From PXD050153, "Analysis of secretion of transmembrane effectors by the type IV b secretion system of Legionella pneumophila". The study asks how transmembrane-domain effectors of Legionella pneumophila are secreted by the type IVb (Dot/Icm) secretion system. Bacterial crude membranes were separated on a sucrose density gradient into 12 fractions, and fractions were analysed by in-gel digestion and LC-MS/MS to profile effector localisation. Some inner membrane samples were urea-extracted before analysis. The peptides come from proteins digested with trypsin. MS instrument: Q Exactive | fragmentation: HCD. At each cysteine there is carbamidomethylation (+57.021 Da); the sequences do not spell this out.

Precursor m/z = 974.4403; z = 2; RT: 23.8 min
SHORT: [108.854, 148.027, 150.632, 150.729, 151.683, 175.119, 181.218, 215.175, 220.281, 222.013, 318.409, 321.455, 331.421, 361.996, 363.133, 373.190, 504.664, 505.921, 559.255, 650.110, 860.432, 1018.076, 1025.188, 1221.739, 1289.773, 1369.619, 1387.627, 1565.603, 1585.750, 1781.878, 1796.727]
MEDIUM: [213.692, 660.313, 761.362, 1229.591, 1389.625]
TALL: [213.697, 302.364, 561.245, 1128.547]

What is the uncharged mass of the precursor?
Neutral mass = 2 × (m/z − 1.00728) = 1946.866 Da.

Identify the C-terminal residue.
It is arginine (R).

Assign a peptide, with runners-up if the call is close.
GTM[+15.9949]GPVCTPGNVTVPCER [99%]

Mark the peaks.
mz,ion
175.119,y1
363.133,b4
559.255,b6
561.245,y4
660.313,y5
761.362,y6
860.432,y7
1128.547,y10
1229.591,y11
1369.619,b14-H2O
1387.627,b14
1389.625,y12
1585.750,y14

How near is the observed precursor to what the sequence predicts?
The error is +0.6 ppm relative to the theoretical m/z of 974.4397.